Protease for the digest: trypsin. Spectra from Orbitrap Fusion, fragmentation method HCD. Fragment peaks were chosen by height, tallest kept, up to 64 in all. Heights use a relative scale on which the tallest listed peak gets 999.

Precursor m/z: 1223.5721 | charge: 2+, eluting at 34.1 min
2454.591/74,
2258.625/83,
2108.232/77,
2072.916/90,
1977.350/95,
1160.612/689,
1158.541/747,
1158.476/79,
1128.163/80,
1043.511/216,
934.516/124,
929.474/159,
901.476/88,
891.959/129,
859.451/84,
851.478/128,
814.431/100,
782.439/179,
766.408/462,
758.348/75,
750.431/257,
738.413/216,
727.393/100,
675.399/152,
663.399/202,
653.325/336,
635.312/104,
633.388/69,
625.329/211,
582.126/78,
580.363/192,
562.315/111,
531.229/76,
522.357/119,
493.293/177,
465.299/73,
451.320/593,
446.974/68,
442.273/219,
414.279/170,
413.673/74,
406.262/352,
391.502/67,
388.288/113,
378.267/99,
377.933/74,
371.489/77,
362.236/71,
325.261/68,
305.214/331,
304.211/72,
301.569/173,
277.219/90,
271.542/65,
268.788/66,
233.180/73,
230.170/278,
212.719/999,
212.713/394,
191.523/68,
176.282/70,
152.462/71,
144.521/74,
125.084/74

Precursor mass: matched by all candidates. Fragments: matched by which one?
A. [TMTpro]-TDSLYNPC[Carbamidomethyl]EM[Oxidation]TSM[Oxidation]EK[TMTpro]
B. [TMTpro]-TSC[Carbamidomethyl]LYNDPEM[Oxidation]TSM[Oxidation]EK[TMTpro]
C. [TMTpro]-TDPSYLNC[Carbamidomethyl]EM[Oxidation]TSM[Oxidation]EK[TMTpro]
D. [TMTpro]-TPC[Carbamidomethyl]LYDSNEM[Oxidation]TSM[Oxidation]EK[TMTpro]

B
Matched ions (b and y): 5 for A, 11 for B, 5 for C and 5 for D.

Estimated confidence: confident, 99%
Peak identities: 451.320 y1+; 580.363 y2+; 727.393 y3+; 814.431 y4+; 406.262 b1+; 493.293 b2+; 653.325 b3+; 766.408 b4+; 929.474 b5+; 1043.511 b6+; 1158.541 b7+; 663.399 y3-CH4SO+; 750.431 y4-CH4SO+; 851.478 y5-CH4SO+; 635.312 b3-H2O+; 378.267 a1+; 465.299 a2+; 625.329 a3+; 738.413 a4+; 901.476 a5+; 305.214 cleaved tag